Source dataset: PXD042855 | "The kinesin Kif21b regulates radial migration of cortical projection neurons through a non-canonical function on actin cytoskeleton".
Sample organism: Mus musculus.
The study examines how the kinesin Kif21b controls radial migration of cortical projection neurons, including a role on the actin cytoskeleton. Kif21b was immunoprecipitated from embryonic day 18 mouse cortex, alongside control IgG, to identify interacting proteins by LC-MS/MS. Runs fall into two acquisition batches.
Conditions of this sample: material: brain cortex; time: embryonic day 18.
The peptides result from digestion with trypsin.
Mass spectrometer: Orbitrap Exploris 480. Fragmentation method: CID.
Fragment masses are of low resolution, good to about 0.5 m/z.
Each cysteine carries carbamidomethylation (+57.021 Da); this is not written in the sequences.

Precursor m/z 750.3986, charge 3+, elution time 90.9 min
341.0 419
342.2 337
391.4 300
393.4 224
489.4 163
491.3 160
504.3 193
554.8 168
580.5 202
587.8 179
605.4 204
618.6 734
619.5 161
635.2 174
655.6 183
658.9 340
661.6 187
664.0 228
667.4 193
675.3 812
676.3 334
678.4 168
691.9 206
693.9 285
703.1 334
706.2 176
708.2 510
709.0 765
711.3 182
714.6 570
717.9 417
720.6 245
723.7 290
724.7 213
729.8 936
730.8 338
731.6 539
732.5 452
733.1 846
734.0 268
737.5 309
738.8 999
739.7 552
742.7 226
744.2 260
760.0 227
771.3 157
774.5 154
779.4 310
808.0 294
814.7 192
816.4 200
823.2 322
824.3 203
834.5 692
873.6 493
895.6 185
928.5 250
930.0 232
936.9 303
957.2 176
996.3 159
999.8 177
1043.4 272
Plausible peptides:
* (carb)-AFELTQTPSSVEAAVGGTVTIK	0.40
* none of these	0.60
Fragment ions:
341.0 419 unassigned
342.2 337 unassigned
391.4 300 b3
393.4 224 unassigned
489.4 163 unassigned
491.3 160 unassigned
504.3 193 b4
554.8 168 unassigned
580.5 202 unassigned
587.8 179 unassigned
605.4 204 b5
618.6 734 y6
619.5 161 y6 isotope
635.2 174 unassigned
655.6 183 unassigned
658.9 340 unassigned
661.6 187 unassigned
664.0 228 unassigned
667.4 193 b12 2+
675.3 812 y7
676.3 334 y7 isotope
678.4 168 unassigned
691.9 206 unassigned
693.9 285 unassigned
703.1 334 b13 2+
706.2 176 unassigned
708.2 510 unassigned
709.0 765 unassigned
711.3 182 unassigned
714.6 570 unassigned
717.9 417 unassigned
720.6 245 unassigned
723.7 290 unassigned
724.7 213 unassigned
729.8 936 unassigned
730.8 338 unassigned
731.6 539 unassigned
732.5 452 unassigned
733.1 846 unassigned
734.0 268 unassigned
737.5 309 unassigned
738.8 999 b14 2+
739.7 552 unassigned
742.7 226 unassigned
744.2 260 unassigned
760.0 227 unassigned
771.3 157 unassigned
774.5 154 y8
779.4 310 unassigned
808.0 294 unassigned
814.7 192 unassigned
816.4 200 b16 2+ or b7-H2O
823.2 322 y17 2+
824.3 203 unassigned
834.5 692 b7
873.6 493 y18 2+
895.6 185 b18 2+
928.5 250 unassigned
930.0 232 y19 2+
936.9 303 unassigned
957.2 176 unassigned
996.3 159 unassigned
999.8 177 unassigned
1043.4 272 unassigned